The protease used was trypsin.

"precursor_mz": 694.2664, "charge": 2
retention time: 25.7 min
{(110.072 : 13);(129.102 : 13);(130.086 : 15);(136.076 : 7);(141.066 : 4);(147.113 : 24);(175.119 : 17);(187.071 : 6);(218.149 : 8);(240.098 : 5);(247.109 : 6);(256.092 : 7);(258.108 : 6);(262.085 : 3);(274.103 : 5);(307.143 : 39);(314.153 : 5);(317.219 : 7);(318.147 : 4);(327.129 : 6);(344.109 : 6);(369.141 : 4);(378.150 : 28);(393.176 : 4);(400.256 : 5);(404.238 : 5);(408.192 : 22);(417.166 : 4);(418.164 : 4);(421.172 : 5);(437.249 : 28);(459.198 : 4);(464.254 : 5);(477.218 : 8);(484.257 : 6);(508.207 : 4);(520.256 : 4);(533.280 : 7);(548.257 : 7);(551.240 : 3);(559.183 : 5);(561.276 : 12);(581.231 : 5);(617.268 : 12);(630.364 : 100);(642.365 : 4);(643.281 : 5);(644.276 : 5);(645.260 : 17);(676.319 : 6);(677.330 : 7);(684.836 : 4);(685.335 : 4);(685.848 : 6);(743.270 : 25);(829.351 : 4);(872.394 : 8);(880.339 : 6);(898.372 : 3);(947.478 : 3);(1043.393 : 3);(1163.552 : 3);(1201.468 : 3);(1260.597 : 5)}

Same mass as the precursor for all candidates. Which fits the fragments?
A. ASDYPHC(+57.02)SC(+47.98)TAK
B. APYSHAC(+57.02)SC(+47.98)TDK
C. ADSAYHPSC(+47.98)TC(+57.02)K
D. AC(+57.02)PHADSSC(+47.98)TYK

Choice C, ADSAYHPSC(+47.98)TC(+57.02)K.

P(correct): 90%
Annotation: 147.11 [y1]; 307.14 [y2]; 408.19 [y3]; 559.18 [y4]; 743.27 [y6]; 880.34 [y7]; 1043.39 [y8]; 1201.47 [y10]; 187.07 [b2]; 274.10 [b3]; 508.21 [b5]; 645.26 [b6]; 829.35 [b8]; 129.10 [y1-18]; 130.09 [y1-17]; 256.09 [b3-18]; 327.13 [b4-18]; 617.27 [a6]; 459.20 [int. SAYH]; 110.07 [Imm-H]; 136.08 [Imm-Y]